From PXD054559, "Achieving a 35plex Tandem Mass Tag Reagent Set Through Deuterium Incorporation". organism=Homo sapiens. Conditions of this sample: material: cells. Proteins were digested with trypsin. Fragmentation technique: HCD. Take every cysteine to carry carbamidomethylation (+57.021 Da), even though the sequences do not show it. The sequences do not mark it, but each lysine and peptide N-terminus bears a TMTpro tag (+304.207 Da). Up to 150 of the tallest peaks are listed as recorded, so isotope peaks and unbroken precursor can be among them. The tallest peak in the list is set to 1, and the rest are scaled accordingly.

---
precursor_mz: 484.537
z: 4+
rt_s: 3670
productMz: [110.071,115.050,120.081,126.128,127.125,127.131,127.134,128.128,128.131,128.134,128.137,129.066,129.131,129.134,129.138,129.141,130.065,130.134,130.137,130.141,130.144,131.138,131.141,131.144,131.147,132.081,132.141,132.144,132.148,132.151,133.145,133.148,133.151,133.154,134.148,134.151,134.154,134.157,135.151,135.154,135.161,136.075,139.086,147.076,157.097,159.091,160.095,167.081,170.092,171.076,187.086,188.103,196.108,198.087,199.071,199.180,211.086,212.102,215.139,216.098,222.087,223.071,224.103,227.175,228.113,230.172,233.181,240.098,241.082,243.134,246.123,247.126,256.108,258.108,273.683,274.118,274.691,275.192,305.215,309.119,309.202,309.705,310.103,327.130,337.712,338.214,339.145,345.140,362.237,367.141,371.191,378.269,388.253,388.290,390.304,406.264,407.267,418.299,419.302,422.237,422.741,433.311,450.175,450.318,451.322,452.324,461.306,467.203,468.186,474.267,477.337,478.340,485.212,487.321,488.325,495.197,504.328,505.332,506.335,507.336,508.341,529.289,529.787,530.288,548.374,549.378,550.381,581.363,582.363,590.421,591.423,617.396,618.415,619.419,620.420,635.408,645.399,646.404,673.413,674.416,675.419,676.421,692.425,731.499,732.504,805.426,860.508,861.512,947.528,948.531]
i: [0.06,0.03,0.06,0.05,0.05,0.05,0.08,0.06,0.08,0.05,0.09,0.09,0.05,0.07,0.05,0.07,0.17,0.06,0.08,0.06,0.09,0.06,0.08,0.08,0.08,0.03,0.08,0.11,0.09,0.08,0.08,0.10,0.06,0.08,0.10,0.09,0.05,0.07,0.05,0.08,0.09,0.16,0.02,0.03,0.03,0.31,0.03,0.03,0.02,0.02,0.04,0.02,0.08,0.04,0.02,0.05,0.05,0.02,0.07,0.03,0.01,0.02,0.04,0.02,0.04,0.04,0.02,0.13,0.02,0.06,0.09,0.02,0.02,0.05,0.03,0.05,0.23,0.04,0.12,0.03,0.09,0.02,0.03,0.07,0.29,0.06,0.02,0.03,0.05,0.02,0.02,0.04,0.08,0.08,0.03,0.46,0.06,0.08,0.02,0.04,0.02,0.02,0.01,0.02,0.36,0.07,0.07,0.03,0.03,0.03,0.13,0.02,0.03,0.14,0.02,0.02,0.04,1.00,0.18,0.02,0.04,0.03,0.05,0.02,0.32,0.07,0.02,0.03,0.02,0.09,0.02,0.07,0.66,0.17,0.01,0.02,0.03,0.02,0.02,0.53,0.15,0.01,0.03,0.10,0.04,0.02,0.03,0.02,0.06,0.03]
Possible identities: no reliable match
Measured neutral mass: 1934.119 Da